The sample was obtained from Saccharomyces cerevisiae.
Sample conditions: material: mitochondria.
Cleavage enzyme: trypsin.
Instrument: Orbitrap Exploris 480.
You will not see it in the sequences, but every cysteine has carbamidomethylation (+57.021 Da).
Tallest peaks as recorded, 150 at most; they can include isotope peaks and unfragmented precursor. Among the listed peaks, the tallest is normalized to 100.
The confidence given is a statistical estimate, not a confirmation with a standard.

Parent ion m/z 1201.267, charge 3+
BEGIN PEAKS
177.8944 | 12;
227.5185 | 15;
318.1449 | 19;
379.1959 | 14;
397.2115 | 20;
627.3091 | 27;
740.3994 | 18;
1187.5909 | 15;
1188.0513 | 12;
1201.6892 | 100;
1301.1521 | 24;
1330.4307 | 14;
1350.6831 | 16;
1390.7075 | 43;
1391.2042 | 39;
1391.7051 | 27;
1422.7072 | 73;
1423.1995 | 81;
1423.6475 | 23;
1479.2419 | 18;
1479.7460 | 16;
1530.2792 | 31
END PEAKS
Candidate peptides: {"[Gln->pyro-Glu]-QVVSFTIGSVDIFEEQM[Oxidation]DQIQDLLNIPPRDR": 0.60}
Measured neutral mass: 3600.779 Da
Fragment ions:
| m/z | ion |
|---|---|
| 379.1959 | b4-H2O |
| 397.2115 | b4 |
| 627.3091 | b6-H2O |
| 740.3994 | b7-H2O |
| 1301.1521 | y21++ |
| 1350.6831 | y22++ |
| 1390.7075 | y24-CH4SO++ |
| 1391.2042 | y24-CH4SO++ isotope |
| 1391.7051 | y24-CH4SO++ 2nd isotope |
| 1422.7072 | y24++ |
| 1423.1995 | y24++ isotope |
| 1479.2419 | y25++ |
| 1479.7460 | y25++ isotope |